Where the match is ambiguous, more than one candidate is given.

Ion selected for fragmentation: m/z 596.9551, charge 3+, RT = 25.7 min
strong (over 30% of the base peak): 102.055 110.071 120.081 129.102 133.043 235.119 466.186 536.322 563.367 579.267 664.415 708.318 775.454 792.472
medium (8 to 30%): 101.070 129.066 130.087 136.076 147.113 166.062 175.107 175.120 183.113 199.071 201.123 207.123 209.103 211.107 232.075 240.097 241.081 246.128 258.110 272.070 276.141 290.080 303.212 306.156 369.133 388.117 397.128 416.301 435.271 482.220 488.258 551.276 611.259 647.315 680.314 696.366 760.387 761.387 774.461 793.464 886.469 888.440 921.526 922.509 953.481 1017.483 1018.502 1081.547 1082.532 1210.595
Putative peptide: PHAC[Carbamidomethyl]IEC[Carbamidomethyl]EQTFLRK
Probability: 99%
Modified residues: carbamidomethylation on C4 and carbamidomethylation on C7; Chemical formula: C76H121N23O23S2; Explained intensity: 67%
Fragment matches: y1 147.113, y2 303.212, y3 416.301, y4 563.367, y5 664.415, y6 792.472, y7 921.526, y8 1081.547, y9 1210.595, b2 235.119, b3 306.156, b4 466.186, b5 579.267, b6 708.318, y1-H2O 129.102, y1-NH3 130.087, y6-H2O 774.461, y6-NH3 775.454, a2 207.123, a5 551.276, a6 680.314, internal HA 209.103, internal AC[Carbamidomethyl] 232.075, internal EQ-H2O 240.097, internal EQ 258.110, internal EC[Carbamidomethyl]-H2O 272.070, internal EC[Carbamidomethyl] 290.080, internal HAC[Carbamidomethyl] 369.133, internal HAC[Carbamidomethyl]I 482.220, Q immonium 101.070, E immonium 102.055, H immonium 110.071, F immonium 120.081, C(cam) immonium 133.043

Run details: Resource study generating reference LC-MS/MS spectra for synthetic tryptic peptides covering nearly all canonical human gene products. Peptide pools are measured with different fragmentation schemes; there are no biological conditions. The sample: run type: standard. Fragmentation used: HCD. Sample: chemically synthesised peptides.